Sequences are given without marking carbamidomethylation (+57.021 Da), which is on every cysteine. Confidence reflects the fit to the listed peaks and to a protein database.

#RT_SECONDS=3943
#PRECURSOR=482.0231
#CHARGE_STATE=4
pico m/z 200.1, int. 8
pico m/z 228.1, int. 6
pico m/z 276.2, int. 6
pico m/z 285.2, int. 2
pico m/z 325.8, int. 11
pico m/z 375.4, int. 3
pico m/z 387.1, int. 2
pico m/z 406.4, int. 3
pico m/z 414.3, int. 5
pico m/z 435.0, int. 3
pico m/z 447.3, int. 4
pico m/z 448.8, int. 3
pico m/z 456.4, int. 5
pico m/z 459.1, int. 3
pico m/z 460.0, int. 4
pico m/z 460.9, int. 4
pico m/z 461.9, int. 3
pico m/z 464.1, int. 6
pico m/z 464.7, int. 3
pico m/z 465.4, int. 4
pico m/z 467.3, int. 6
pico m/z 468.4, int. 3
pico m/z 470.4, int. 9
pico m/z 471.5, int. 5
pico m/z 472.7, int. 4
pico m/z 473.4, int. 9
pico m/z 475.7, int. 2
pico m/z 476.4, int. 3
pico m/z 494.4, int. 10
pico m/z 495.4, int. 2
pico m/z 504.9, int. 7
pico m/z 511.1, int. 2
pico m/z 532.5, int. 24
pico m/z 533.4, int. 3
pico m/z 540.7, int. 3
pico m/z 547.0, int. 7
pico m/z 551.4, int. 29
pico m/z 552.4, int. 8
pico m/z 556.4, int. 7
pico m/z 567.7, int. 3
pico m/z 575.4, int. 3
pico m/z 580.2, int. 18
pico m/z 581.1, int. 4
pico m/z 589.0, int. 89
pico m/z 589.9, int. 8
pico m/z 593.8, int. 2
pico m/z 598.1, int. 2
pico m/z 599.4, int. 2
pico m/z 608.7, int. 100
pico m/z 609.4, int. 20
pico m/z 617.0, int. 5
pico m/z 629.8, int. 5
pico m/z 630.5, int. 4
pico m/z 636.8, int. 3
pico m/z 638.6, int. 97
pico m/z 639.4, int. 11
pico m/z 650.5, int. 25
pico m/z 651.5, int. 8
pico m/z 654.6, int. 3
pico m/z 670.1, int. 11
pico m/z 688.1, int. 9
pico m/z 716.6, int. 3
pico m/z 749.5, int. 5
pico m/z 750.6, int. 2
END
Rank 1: [+43.0058]-RVDYSGRSVIVVGPHLK, probability 80%
Neutral mass: 1924.063 Da
Ions assigned: y(4) 494.4 | y(5) 551.4 | y(6) 650.5 | y(6)^2 325.8 | y(7) 749.5 | b(1) 200.1 | b(3) 414.3 | b(9)^2 532.5 | b(10)^2 589.0 | b(11)^2 638.6 | b(12)^2 688.1 | y(4)+i 495.4 | y(5)+i 552.4 | y(6)+i 651.5 | y(7)+i 750.6

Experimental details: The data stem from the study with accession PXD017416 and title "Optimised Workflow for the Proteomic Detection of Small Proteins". Sample organism: Bacillus subtilis subsp. subtilis str. 168. Recorded for this sample: strain: 168 trp+; material: cells; extract: Lys-C digest; method: LTQ Orbitrap Elite, CID. Fragmentation | CID. Fragment tolerance: 0.5 m/z.